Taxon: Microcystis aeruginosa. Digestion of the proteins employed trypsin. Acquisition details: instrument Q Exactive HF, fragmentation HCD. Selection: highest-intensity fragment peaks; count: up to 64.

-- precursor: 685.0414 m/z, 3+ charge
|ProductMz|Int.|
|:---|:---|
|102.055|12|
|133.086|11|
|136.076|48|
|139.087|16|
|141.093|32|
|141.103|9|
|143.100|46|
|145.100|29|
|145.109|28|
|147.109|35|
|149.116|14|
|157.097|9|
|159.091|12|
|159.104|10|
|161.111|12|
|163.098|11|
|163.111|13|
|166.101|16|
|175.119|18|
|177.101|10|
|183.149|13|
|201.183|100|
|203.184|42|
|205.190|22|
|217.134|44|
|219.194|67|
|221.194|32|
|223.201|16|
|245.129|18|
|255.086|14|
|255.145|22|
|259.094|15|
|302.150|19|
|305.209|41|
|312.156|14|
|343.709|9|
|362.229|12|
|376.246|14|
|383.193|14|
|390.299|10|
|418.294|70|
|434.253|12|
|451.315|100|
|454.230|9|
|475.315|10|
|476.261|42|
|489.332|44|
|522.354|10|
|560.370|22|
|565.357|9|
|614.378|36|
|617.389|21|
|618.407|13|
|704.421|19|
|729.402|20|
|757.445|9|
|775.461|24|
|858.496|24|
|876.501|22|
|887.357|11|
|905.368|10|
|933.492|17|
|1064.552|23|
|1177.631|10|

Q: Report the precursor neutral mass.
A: The m/z less the proton mass (1.00728), all multiplied by 3, is 2052.102 Da.

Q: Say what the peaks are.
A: y_1+ +K[+304.2054] (451.315) | y_2+ +Y (614.378) | y_3+ +D (729.402) | y_5+ +GF (933.492) | b_1+ +[+304.2054]-L (418.294) | b_2+ +A (489.332) | b_3+ +A (560.370) | b_4+ +G (617.389) | b_5+ +S (704.421) | b_6+ +A (775.461) | b_7+ +T (876.501) | b_10+ +PFG (1177.631) | b_6-H2O+ (757.445) | b_7-H2O+ (858.496) | a_1+ (390.299) | int(PFG) (302.150) | Y immonium (136.076) | whole tag (305.209)

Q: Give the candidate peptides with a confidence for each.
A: [+304.2054]-LAAGSATPFGFDYK[+304.2054] (very high)